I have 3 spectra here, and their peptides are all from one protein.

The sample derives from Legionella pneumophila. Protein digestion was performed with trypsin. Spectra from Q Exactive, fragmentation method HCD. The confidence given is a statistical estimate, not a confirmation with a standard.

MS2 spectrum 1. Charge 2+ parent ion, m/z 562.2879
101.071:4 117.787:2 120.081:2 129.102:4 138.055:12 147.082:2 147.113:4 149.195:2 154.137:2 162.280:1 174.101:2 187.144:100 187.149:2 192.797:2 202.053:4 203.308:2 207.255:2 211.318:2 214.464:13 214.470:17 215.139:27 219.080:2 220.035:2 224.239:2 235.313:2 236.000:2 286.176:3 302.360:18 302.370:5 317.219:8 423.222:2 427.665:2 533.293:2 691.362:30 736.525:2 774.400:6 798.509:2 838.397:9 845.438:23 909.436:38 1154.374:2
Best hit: TIAM[Oxidation]GTTDGLK [near certain]
Peak annotations:
m/z 147.113: y1
m/z 317.219: y3
m/z 533.293: y5
m/z 691.362: y7
m/z 838.397: y8
m/z 909.436: y9
m/z 215.139: b2
m/z 286.176: b3
m/z 129.102: y1-H2O
m/z 774.400: y8-CH4SO
m/z 845.438: y9-CH4SO
m/z 187.144: a2
m/z 219.080: internal-AM[Oxidation]

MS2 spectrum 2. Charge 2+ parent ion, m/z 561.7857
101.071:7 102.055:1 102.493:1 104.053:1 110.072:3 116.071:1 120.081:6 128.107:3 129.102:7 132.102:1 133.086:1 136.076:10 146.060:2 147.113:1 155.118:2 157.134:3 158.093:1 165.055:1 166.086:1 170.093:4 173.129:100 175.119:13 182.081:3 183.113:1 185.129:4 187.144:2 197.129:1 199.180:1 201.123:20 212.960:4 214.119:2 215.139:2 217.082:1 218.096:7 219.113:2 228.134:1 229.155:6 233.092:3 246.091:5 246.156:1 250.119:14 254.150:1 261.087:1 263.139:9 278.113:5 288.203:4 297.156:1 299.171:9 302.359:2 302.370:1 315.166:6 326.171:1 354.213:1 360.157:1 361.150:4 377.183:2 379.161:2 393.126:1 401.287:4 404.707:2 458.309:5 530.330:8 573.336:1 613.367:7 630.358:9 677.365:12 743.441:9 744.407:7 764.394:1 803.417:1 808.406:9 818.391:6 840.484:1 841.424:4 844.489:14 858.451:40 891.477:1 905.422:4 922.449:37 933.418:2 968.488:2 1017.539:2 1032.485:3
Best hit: TVNMM[Oxidation]ELIR [near certain]
Peak annotations:
m/z 175.119: y1
m/z 288.203: y2
m/z 401.287: y3
m/z 530.330: y4
m/z 677.365: y5
m/z 808.406: y6
m/z 404.707: y6++
m/z 922.449: y7
m/z 201.123: b2
m/z 315.166: b3
m/z 158.093: y1-NH3
m/z 613.367: y5-CH4SO
m/z 744.407: y6-CH4SO
m/z 858.451: y7-CH4SO
m/z 905.422: y7-NH3
m/z 183.113: b2-H2O
m/z 297.156: b3-H2O
m/z 173.129: a2
m/z 214.119: internal-VN
m/z 218.096: internal-NM-CO
m/z 246.091: internal-NM
m/z 393.126: internal-NMM[Oxidation]
m/z 102.055: immonium E
m/z 104.053: immonium M

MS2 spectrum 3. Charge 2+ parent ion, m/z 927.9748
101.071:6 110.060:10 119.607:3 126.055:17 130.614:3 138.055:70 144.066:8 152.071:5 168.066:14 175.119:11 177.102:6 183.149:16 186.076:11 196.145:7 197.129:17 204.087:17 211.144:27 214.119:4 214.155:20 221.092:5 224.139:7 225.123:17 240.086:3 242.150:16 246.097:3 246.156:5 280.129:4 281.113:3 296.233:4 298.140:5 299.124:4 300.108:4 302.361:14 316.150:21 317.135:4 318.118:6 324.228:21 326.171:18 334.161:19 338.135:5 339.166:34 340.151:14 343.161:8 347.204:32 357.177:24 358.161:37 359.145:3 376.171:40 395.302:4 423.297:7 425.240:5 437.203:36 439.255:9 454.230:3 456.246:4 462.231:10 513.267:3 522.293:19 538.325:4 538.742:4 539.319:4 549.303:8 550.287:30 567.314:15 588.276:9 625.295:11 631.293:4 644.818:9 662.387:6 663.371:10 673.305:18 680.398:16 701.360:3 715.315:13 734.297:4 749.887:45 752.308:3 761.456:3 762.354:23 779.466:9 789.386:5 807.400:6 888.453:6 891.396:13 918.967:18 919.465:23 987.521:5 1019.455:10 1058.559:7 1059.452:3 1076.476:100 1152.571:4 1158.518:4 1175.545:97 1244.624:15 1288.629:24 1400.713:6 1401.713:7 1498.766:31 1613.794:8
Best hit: QLDPLIVGQEHYDTAR [near certain]
Peak annotations:
m/z 175.119: y1
m/z 246.156: y2
m/z 347.204: y3
m/z 462.231: y4
m/z 625.295: y5
m/z 762.354: y6
m/z 891.396: y7
m/z 1019.455: y8
m/z 1076.476: y9
m/z 538.742: y9++
m/z 1175.545: y10
m/z 588.276: y10++
m/z 1288.629: y11
m/z 644.818: y11++
m/z 1401.713: y12
m/z 701.360: y12++
m/z 1498.766: y13
m/z 749.887: y13++
m/z 1613.794: y14
m/z 807.400: y14++
m/z 242.150: b2
m/z 357.177: b3
m/z 454.230: b4
m/z 567.314: b5
m/z 680.398: b6
m/z 779.466: b7
m/z 1059.452: y9-NH3
m/z 1158.518: y10-NH3
m/z 224.139: b2-H2O
m/z 225.123: b2-NH3
m/z 339.166: b3-H2O
m/z 340.151: b3-NH3
m/z 437.203: b4-NH3
m/z 549.303: b5-H2O
m/z 550.287: b5-NH3
m/z 662.387: b6-H2O
m/z 663.371: b6-NH3
m/z 761.456: b7-H2O
m/z 101.071: a1
m/z 214.155: a2
m/z 539.319: a5
m/z 918.967: parent-H2O++
m/z 919.465: parent-NH3++
m/z 183.149: internal-PL-CO
m/z 211.144: internal-PL
m/z 324.228: internal-PLI
m/z 326.171: internal-LDP
m/z 423.297: internal-PLIV
m/z 439.255: internal-LDPL

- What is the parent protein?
  ATP synthase subunit beta (atpD, Q5ZRA1).

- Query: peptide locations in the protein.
  TIAMGTTDGLK (52-62), TVNMMELIR (155-163), QLDPLIVGQEHYDTAR (342-357).

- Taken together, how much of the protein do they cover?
  The sequence coverage is 36 of 458 residues, equal to 8%.